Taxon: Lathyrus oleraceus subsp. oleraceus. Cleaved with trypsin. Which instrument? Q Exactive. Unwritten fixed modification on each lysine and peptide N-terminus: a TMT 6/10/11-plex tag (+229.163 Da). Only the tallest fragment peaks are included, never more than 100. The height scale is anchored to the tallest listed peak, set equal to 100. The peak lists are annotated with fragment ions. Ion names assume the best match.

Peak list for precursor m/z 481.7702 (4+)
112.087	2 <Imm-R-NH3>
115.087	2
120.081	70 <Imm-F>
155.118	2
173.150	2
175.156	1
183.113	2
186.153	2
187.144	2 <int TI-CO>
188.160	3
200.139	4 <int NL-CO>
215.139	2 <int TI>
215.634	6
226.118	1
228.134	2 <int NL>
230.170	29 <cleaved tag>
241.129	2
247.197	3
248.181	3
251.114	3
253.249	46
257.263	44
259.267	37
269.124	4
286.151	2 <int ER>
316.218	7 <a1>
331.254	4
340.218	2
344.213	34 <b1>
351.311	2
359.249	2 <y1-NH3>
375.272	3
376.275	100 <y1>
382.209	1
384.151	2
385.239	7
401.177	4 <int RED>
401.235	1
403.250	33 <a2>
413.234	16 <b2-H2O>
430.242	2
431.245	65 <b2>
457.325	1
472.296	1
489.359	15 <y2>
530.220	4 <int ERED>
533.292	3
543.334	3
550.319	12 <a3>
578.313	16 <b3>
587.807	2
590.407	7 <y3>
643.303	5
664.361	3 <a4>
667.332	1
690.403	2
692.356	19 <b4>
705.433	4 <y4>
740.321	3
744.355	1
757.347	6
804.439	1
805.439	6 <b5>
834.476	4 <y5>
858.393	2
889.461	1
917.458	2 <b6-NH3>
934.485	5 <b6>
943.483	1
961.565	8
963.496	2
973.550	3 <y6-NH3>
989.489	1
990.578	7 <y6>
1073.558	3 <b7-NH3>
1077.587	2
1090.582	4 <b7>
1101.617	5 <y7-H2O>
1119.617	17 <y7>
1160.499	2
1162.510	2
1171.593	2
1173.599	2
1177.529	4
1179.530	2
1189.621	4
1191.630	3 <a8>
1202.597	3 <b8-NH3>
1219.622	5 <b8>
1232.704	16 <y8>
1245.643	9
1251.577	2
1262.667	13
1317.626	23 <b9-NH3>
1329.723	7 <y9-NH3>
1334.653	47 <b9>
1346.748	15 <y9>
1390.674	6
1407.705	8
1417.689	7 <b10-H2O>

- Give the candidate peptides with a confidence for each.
  NSFNLEREDTIK, probability 99%

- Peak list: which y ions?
  y1, y2, y3, y4, y5, y6, y7, y8 and y9.

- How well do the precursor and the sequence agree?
  The computed m/z is 481.7690; the error is therefore +2.6 ppm.

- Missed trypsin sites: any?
  missed=1; after R7.